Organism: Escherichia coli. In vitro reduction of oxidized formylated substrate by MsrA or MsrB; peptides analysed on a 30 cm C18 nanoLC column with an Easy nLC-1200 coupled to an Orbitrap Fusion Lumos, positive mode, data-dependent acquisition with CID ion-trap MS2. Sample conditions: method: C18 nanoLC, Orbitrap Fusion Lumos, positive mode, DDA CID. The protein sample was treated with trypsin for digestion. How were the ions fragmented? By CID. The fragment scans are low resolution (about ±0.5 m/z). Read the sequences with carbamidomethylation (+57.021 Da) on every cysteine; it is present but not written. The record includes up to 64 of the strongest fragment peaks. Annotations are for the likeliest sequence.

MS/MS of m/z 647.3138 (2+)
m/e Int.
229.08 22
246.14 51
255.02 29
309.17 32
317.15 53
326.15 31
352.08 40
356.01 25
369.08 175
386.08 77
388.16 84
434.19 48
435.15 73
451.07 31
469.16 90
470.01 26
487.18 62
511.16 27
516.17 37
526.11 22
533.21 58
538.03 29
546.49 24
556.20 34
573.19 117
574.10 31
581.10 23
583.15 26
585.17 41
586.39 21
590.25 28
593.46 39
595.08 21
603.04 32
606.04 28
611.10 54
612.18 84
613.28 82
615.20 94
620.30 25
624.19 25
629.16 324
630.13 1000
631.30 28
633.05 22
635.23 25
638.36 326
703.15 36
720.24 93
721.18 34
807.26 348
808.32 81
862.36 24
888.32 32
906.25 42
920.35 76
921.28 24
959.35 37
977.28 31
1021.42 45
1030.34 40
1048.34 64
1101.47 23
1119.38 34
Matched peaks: 229.08: y2-NH3, 246.14: y2, 255.02: b4-H2O, 317.15: y3, 356.01: b5-H2O, 388.16: y4, 469.16: b6-H2O, 470.01: b6-H2O 13C, 487.18: b6, 511.16: y10++, 516.17: y5, 573.19: y6, 590.25: y12++, 638.36: precursor-H2O++, 720.24: y7, 807.26: y8, 808.32: y8 13C, 888.32: b10-H2O, 906.25: b10, 920.35: y9, 921.28: y9 13C, 959.35: b11-H2O, 977.28: b11, 1021.42: y10, 1030.34: b12-H2O, 1048.34: b12, 1101.47: b13-H2O, 1119.38: b13
Possible sequences:
1. GGSATLSM(ox)GQAAAR (almost certain)
Modifications: oxidation on M8
Formula: C50H88N18O20S
Error: -1.0 ppm
Intensity explained: 41%
Bond coverage: 11 of 13
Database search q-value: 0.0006
Protein: Malate dehydrogenase (mdh, P61891)
Protein positions: 220-233
Species: Escherichia coli
Observed mass: 1292.613 Da
Peptide ends: one end was not made by the enzyme
Residues the ladder does not order: S3-A4